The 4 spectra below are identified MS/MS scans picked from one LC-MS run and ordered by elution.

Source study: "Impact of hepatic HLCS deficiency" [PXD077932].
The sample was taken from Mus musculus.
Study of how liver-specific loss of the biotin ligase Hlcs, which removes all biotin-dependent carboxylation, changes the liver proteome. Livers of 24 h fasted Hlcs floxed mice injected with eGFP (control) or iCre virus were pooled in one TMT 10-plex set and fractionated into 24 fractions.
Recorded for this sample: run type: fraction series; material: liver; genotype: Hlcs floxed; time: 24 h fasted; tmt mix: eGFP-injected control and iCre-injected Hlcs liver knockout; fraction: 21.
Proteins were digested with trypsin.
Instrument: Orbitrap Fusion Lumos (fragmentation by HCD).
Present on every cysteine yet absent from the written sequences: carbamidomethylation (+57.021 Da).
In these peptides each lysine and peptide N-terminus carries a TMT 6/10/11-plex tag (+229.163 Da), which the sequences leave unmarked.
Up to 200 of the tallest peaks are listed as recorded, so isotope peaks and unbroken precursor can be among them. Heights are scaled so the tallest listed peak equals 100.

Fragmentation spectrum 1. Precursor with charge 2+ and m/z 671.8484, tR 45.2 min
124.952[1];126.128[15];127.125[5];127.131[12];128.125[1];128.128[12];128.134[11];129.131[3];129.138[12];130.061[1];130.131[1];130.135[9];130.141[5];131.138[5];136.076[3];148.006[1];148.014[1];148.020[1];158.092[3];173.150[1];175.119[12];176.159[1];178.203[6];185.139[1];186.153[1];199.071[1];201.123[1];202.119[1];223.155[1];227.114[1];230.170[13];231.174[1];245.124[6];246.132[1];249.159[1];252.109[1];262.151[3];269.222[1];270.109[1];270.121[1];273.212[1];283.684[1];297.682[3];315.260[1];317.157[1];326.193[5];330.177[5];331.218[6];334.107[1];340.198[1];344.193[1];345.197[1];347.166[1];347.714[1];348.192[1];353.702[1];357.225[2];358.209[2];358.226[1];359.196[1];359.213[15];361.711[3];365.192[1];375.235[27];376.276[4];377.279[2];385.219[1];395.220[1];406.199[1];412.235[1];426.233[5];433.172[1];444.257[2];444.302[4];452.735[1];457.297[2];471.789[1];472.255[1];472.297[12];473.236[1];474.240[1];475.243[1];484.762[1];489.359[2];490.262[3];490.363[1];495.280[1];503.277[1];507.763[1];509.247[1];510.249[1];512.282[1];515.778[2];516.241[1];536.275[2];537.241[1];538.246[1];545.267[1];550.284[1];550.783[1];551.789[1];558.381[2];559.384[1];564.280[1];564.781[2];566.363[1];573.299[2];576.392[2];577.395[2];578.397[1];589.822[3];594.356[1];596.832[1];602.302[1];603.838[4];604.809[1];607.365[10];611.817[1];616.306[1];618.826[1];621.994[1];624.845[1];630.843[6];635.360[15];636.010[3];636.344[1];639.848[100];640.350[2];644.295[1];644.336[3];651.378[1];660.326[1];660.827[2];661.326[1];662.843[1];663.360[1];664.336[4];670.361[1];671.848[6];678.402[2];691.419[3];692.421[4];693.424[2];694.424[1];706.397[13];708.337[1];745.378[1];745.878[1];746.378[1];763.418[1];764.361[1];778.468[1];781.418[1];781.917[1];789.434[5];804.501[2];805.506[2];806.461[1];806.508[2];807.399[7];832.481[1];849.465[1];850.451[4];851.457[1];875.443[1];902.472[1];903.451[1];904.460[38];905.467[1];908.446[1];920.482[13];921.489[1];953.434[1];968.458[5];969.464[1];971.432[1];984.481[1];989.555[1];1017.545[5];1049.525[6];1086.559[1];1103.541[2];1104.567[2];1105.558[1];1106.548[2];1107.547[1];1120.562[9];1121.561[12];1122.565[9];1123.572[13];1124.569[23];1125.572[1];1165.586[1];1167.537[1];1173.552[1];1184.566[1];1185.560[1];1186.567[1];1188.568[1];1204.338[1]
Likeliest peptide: ELYAM[+15.9949]DISR
Conf.: very high, 99%
Calculated monoisotopic mass: 1341.6801 Da
Assigned peaks:
126.13  tag reporter
127.13  tag reporter
127.13  tag reporter
128.13  tag reporter
128.13  tag reporter
128.13  tag reporter
129.13  tag reporter
129.14  tag reporter
130.13  tag reporter
130.14  tag reporter
130.14  tag reporter
131.14  tag reporter
136.08  imm. Y
158.09  y(1)-NH3+
175.12  y(1)+
230.17  tag ion
231.17  tag ion 13C
245.12  y(2)-NH3+
262.15  y(2)+
331.22  a(1)+
334.11  int AM[+15.9949]D
348.19  int LYA
357.23  y(3)-H2O+
358.21  y(3)-NH3+
358.23  y(3)-H2O+ 13C
359.21  b(1)+
375.24  y(3)+
444.30  a(2)+
472.26  y(4)-H2O+
472.30  b(2)+
473.24  y(4)-NH3+
474.24  y(4)-NH3+ 13C
475.24  y(4)-NH3+ 13C2
490.26  y(4)+
573.30  y(5)-CH4SO+
607.37  a(3)+
635.36  b(3)+
639.85  precursor-CH4SO++
640.35  precursor-CH4SO++ 13C
644.34  y(6)-CH4SO+
662.84  precursor-H2O++
671.85  precursor++
678.40  a(4)+
706.40  b(4)+
708.34  y(6)+
789.43  b(5)-CH4SO+
807.40  y(7)-CH4SO+
904.46  b(6)-CH4SO+
905.47  b(6)-CH4SO+ 13C
920.48  y(8)-CH4SO+
921.49  y(8)-CH4SO+ 13C
968.46  b(6)+
969.46  b(6)+ 13C
984.48  y(8)+
1017.55  b(7)-CH4SO+

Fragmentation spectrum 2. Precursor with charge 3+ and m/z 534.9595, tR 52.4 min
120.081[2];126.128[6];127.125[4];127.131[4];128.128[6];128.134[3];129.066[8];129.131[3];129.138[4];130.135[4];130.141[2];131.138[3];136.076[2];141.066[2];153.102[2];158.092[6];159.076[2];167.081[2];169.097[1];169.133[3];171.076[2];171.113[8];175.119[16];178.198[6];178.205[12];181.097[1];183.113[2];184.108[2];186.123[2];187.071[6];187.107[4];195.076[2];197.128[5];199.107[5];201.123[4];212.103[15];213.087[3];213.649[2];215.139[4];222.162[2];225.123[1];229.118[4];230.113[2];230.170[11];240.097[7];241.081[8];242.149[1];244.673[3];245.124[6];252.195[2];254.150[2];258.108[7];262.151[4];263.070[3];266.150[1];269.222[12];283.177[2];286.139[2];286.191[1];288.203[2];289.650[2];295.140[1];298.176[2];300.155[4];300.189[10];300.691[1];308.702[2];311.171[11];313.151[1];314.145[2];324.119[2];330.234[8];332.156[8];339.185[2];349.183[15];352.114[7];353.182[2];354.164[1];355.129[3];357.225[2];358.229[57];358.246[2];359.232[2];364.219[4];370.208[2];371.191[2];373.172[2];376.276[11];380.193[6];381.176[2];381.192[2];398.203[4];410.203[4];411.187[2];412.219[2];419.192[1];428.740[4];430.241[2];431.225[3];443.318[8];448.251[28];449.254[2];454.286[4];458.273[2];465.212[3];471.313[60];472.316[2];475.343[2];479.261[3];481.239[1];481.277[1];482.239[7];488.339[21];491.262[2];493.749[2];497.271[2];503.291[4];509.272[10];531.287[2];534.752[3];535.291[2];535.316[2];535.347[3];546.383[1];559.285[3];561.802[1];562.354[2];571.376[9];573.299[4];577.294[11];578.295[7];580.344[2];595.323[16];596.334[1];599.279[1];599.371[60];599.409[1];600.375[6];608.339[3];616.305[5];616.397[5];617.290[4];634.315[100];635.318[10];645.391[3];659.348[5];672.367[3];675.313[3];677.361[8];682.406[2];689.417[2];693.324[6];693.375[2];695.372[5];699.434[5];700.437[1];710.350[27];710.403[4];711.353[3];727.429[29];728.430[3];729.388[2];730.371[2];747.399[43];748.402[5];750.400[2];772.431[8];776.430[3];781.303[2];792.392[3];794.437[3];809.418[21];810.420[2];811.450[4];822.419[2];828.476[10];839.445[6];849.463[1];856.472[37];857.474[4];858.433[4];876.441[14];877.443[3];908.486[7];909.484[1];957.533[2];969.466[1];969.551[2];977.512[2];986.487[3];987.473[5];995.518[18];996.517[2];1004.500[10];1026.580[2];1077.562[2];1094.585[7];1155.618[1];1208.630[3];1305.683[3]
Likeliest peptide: QLQQELGEVSSR
Conf.: very high, 99%
Calculated monoisotopic mass: 1601.8576 Da
Assigned peaks:
126.13  tag reporter
127.13  tag reporter
127.13  tag reporter
128.13  tag reporter
128.13  tag reporter
129.13  tag reporter
129.14  tag reporter
130.14  tag reporter
130.14  tag reporter
131.14  tag reporter
158.09  y(1)-NH3+
159.08  int GE-CO
169.10  int VS-H2O
171.11  int LG
175.12  y(1)+
187.07  int GE
187.11  int VS
201.12  int EV-CO
229.12  int EV
230.11  int QE-CO
230.17  tag ion
240.10  int QE-H2O
242.15  int LQ
245.12  y(2)-NH3+
258.11  int QE
262.15  y(2)+
286.14  int GEV
300.16  int ELG
330.23  a(1)+
332.16  y(3)-NH3+
349.18  y(3)+
353.18  int QEL-H2O
358.23  b(1)+
359.23  b(1)+ 13C
370.21  int LQQ
371.19  int QEL
373.17  int GEVS
430.24  y(4)-H2O+
431.23  y(4)-NH3+
443.32  a(2)+
448.25  y(4)+
449.25  y(4)+ 13C
454.29  b(2)-NH3+
471.31  b(2)+
472.32  b(2)+ 13C
493.75  y(9)-H2O++
559.29  y(5)-H2O+
571.38  a(3)+
577.29  y(5)+
578.30  y(5)+ 13C
599.37  b(3)+
600.38  b(3)+ 13C
616.31  y(6)-H2O+
617.29  y(6)-NH3+
634.32  y(6)+
635.32  y(6)+ 13C
699.43  a(4)+
700.44  a(4)+ 13C
710.40  b(4)-NH3+
727.43  b(4)+
728.43  b(4)+ 13C
729.39  y(7)-H2O+
730.37  y(7)-NH3+
747.40  y(7)+
748.40  y(7)+ 13C
828.48  a(5)+
839.45  b(5)-NH3+
856.47  b(5)+
857.47  b(5)+ 13C
858.43  y(8)-H2O+
876.44  y(8)+
877.44  y(8)+ 13C
969.55  b(6)+
986.49  y(9)-H2O+
987.47  y(9)-NH3+
1004.50  y(9)+
1026.58  b(7)+
1155.62  b(8)+

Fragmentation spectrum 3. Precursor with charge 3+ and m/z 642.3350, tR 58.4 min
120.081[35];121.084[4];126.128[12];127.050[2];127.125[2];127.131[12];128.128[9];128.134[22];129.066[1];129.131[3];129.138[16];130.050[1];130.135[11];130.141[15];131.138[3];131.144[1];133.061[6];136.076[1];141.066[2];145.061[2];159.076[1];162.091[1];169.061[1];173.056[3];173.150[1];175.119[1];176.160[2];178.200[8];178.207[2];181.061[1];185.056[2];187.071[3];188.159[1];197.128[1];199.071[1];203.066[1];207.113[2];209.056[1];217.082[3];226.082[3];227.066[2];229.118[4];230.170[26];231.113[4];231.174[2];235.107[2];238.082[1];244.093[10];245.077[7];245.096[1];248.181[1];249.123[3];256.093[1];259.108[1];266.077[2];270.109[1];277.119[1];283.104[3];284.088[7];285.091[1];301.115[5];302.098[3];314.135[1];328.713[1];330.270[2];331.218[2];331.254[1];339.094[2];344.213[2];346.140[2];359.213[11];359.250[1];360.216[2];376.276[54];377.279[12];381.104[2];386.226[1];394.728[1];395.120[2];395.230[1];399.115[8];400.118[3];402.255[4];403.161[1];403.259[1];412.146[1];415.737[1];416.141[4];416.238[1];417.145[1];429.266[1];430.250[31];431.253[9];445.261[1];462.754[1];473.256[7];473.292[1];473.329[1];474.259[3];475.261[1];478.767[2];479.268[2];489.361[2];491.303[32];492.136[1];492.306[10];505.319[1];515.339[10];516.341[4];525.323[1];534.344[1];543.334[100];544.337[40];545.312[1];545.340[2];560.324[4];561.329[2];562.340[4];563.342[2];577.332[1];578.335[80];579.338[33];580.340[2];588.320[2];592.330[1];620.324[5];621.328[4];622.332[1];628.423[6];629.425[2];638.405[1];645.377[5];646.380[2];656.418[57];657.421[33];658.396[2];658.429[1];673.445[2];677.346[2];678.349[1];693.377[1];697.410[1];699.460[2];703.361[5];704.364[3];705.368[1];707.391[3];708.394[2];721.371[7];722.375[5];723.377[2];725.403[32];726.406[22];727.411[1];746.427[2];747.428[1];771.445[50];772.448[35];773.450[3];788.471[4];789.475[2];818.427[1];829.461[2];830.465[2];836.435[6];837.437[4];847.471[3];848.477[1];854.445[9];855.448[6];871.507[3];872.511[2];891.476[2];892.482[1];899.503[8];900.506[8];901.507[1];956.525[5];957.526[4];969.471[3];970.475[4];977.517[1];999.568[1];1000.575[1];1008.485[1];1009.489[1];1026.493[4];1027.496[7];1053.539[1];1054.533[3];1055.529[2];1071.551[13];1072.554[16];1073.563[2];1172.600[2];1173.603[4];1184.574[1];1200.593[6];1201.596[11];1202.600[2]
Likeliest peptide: EALIDQGDEFSDK
Conf.: very high, 99%
Calculated monoisotopic mass: 1923.9831 Da
Assigned peaks:
120.08  imm. F
121.08  imm. F 13C
126.13  tag reporter
127.13  tag reporter
127.13  tag reporter
128.13  tag reporter
128.13  tag reporter
129.13  tag reporter
129.14  tag reporter
130.14  tag reporter
130.14  tag reporter
131.14  tag reporter
131.14  tag reporter
145.06  int GD-CO
173.06  int GD
185.06  int SD-H2O
203.07  int SD
207.11  int FS-CO
217.08  int DE-CO
227.07  int DE-H2O
229.12  int ID
230.17  tag ion
231.17  tag ion 13C
235.11  int FS
244.09  int DQ
245.08  int DE
245.10  int DQ 13C
249.12  int EF-CO
259.11  int EF-H2O
277.12  int EF
284.09  int GDE-H2O
285.09  int GDE-H2O 13C
301.12  int DQG
302.10  int GDE
331.22  a(1)+
359.21  b(1)+
359.25  y(1)-NH3+
360.22  b(1)+ 13C
376.28  y(1)+
377.28  y(1)+ 13C
402.26  a(2)+
403.26  a(2)+ 13C
416.14  int DQGD
417.15  int DQGD 13C
430.25  b(2)+
431.25  b(2)+ 13C
473.29  y(2)-H2O+
491.30  y(2)+
492.31  y(2)+ 13C
515.34  a(3)+
516.34  a(3)+ 13C
525.32  b(3)-H2O+
543.33  b(3)+
544.34  b(3)+ 13C
545.34  b(3)+ 13C2
560.32  y(3)-H2O+
561.33  y(3)-H2O+ 13C
578.34  y(3)+
579.34  y(3)+ 13C
580.34  y(3)+ 13C2
628.42  a(4)+
629.43  a(4)+ 13C
638.41  b(4)-H2O+
656.42  b(4)+
657.42  b(4)+ 13C
658.43  b(4)+ 13C2
707.39  y(4)-H2O+
708.39  y(4)-H2O+ 13C
725.40  y(4)+
726.41  y(4)+ 13C
727.41  y(4)+ 13C2
771.45  b(5)+
772.45  b(5)+ 13C
773.45  b(5)+ 13C2
836.44  y(5)-H2O+
837.44  y(5)-H2O+ 13C
854.45  y(5)+
855.45  y(5)+ 13C
871.51  a(6)+
872.51  a(6)+ 13C
899.50  b(6)+
900.51  b(6)+ 13C
901.51  b(6)+ 13C2
956.53  b(7)+
957.53  b(7)+ 13C
969.47  y(6)+
1008.49  y(7)-H2O+
1026.49  y(7)+
1053.54  b(8)-H2O+
1054.53  b(8)-NH3+
1055.53  b(8)-NH3+ 13C
1071.55  b(8)+
1072.55  b(8)+ 13C
1073.56  b(8)+ 13C2
1172.60  a(9)+
1200.59  b(9)+

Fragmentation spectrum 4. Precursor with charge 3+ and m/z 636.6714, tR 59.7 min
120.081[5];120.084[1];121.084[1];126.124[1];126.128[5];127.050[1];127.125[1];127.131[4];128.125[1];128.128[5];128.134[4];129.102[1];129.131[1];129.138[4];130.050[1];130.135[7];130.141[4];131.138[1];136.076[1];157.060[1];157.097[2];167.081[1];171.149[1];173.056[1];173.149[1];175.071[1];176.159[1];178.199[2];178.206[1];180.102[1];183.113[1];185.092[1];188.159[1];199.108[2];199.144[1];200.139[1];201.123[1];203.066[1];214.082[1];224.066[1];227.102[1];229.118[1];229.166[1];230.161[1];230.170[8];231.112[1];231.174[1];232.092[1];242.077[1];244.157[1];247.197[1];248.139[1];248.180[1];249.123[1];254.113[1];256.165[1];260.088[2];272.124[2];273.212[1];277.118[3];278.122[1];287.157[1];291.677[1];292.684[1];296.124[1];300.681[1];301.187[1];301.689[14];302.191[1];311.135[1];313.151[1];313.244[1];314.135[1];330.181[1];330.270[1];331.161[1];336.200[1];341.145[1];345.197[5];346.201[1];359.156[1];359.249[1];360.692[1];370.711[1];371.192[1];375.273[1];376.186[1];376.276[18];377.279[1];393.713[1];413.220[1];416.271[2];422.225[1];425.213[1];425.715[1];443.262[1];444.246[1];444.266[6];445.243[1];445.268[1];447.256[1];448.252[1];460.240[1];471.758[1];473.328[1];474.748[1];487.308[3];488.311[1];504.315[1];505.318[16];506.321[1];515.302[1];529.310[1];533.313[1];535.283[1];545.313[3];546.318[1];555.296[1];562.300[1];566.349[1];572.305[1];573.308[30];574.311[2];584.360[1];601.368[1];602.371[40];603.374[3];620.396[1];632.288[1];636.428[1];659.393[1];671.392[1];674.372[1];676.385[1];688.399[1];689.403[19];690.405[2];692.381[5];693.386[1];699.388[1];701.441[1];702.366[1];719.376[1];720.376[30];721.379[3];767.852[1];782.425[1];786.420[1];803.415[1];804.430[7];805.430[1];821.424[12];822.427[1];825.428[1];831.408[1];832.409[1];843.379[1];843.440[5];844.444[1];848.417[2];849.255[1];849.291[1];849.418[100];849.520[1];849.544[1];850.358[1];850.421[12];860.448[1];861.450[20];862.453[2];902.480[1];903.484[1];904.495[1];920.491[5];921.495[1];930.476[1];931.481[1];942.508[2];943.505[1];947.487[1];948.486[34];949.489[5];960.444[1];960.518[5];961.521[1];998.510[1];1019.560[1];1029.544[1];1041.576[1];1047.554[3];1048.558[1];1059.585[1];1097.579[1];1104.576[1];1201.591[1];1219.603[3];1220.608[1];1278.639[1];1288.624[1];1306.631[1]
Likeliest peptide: DVEFEVVGDSPEK
Conf.: very high, 99%
Calculated monoisotopic mass: 1906.9930 Da
Assigned peaks:
120.08  imm. F
121.08  imm. F 13C
126.12  tag reporter
126.13  tag reporter
127.13  tag reporter
127.13  tag reporter
128.13  tag reporter
128.13  tag reporter
128.13  tag reporter
129.10  int VG-CO
129.13  tag reporter
129.14  tag reporter
130.14  tag reporter
130.14  tag reporter
131.14  tag reporter
157.10  int VG
167.08  int SP-H2O
171.15  int VV-CO
173.06  int GD
175.07  int DS-CO
185.09  int SP
199.11  int PE-CO
199.14  int VV
201.12  int VE-CO
203.07  int DS
227.10  int PE
229.12  int VE
230.17  tag ion
231.17  tag ion 13C
242.08  int GDS-H2O
244.16  y(2)-H2O++
249.12  int EF-CO
256.17  int VVG
260.09  int GDS
272.12  int VGD
277.12  int EF
278.12  int EF 13C
292.68  y(3)-H2O++
296.12  int SPE-H2O
301.69  y(3)++
302.19  y(3)++ 13C
314.14  int SPE
336.20  y(4)-H2O++
345.20  b(1)+
346.20  b(1)+ 13C
359.16  int VGDS
359.25  y(1)-NH3+
371.19  int VVGD
376.19  int VEF
376.28  y(1)+
377.28  y(1)+ 13C
393.71  y(5)-H2O++
416.27  a(2)+
422.23  y(6)-H2O++
444.27  b(2)+
445.27  b(2)+ 13C
471.76  y(7)-H2O++
487.31  y(2)-H2O+
488.31  y(2)-H2O+ 13C
505.32  y(2)+
506.32  y(2)+ 13C
545.31  a(3)+
546.32  a(3)+ 13C
555.30  b(3)-H2O+
573.31  b(3)+
574.31  b(3)+ 13C
584.36  y(3)-H2O+
602.37  y(3)+
603.37  y(3)+ 13C
671.39  y(4)-H2O+
689.40  y(4)+
690.41  y(4)+ 13C
692.38  a(4)+
693.39  a(4)+ 13C
702.37  b(4)-H2O+
720.38  b(4)+
721.38  b(4)+ 13C
786.42  y(5)-H2O+
804.43  y(5)+
805.43  y(5)+ 13C
821.42  a(5)+
822.43  a(5)+ 13C
831.41  b(5)-H2O+
832.41  b(5)-H2O+ 13C
843.44  y(6)-H2O+
844.44  y(6)-H2O+ 13C
849.42  b(5)+
861.45  y(6)+
862.45  y(6)+ 13C
920.49  a(6)+
921.50  a(6)+ 13C
930.48  b(6)-H2O+
931.48  b(6)-H2O+ 13C
942.51  y(7)-H2O+
943.51  y(7)-H2O+ 13C
948.49  b(6)+
949.49  b(6)+ 13C
960.52  y(7)+
961.52  y(7)+ 13C
1019.56  a(7)+
1029.54  b(7)-H2O+
1041.58  y(8)-H2O+
1047.55  b(7)+
1048.56  b(7)+ 13C
1059.59  y(8)+
1104.58  b(8)+
1201.59  b(9)-H2O+
1219.60  b(9)+
1220.61  b(9)+ 13C
1278.64  a(10)+
1288.62  b(10)-H2O+
1306.63  b(10)+